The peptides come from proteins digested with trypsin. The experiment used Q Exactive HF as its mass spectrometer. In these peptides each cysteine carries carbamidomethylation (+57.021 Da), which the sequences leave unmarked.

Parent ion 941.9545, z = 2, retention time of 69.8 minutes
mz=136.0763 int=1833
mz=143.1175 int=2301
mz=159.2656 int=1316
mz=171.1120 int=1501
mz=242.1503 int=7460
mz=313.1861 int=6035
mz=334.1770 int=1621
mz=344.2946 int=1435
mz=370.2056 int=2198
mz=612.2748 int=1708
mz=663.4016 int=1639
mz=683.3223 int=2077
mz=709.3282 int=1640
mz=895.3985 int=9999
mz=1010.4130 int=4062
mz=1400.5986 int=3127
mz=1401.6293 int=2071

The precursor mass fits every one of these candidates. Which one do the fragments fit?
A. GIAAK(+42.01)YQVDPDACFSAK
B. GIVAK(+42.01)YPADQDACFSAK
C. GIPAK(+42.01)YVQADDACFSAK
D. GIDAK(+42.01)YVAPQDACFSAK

A, which is GIAAK(+42.01)YQVDPDACFSAK. Matched b and y ions per candidate: 8 for A, 3 for B, 3 for C and 3 for D.

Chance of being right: 0.99
Explained peaks:
y5: 612.2748
y6: 683.3223
y8: 895.3985
y9: 1010.4130
y12: 1400.5986
b2: 171.1120
b3: 242.1503
b4: 313.1861
a2: 143.1175
internal K(+42.01)Y: 334.1770
Y immonium: 136.0763